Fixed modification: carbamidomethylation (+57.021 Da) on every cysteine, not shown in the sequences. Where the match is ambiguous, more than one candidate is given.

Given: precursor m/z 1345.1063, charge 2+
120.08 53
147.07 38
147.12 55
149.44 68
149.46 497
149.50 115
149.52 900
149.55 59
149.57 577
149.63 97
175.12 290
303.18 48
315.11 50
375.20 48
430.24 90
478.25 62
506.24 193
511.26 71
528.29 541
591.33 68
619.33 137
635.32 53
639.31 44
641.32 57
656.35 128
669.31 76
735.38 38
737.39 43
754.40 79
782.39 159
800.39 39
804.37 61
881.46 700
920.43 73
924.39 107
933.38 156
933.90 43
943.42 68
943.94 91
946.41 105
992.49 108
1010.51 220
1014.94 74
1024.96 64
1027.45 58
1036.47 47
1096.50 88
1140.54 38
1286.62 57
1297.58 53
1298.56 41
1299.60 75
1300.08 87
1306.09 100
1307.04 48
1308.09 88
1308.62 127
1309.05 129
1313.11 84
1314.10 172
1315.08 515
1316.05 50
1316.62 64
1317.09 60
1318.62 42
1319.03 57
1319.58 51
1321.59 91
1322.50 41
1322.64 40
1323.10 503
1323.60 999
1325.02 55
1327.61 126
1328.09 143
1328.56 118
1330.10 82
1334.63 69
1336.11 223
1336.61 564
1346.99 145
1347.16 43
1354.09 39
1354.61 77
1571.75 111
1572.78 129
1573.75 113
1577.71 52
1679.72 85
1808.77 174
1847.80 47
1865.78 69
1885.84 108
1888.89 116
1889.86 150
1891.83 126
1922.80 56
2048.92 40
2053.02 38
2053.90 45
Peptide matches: no peptide assigned

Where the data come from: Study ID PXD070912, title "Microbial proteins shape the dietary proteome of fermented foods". Conditions of this sample: material: tempeh; extract: SDS lysate, S-Trap tryptic peptides. The protein sample was treated with trypsin for digestion. MS2 spectra: HCD, acquired on Orbitrap Exploris 480.